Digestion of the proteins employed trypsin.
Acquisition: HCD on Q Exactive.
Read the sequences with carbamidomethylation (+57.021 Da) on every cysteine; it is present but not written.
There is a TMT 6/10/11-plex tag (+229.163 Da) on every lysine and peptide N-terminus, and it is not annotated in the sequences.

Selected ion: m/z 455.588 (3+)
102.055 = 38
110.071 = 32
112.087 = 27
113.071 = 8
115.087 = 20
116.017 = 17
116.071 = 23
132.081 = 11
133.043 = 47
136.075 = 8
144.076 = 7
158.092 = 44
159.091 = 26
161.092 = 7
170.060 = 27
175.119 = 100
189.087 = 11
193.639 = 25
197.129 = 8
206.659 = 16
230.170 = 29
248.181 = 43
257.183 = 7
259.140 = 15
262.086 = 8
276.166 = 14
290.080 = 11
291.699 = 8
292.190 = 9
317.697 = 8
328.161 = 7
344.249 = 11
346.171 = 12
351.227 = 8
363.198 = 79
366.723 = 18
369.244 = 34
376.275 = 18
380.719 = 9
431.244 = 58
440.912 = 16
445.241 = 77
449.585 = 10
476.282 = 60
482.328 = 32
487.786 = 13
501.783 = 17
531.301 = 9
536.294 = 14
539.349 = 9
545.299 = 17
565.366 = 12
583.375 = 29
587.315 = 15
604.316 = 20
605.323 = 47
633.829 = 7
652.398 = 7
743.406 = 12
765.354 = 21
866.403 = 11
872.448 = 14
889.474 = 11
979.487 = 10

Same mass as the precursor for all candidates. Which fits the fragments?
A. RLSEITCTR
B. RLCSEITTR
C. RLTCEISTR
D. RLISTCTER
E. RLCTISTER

Choose C, RLTCEISTR.

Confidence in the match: very high
Marked peaks:
175.119	y1
276.166	y2
363.198	y3
476.282	y4
605.323	y5
765.354	y6
866.403	y7
979.487	y8
193.639	b1^2+
380.719	b4^2+
889.474	b5
445.241	b5^2+
501.783	b6^2+
545.299	b7^2+
158.092	y1-NH3
259.140	y2-NH3
346.171	y3-NH3
587.315	y5-H2O
482.328	b2-NH3
583.375	b3-NH3
291.699	b3-H2O^2+
292.190	b3-NH3^2+
743.406	b4-NH3
872.448	b5-NH3
536.294	b7-H2O^2+
449.585	prec-H2O^3+
161.092	int ST-CO
189.087	int ST
262.086	int TC
290.080	int CE
102.055	imm(E)
112.087	imm(R-NH3)
133.043	imm(C(cam))
230.170	whole tag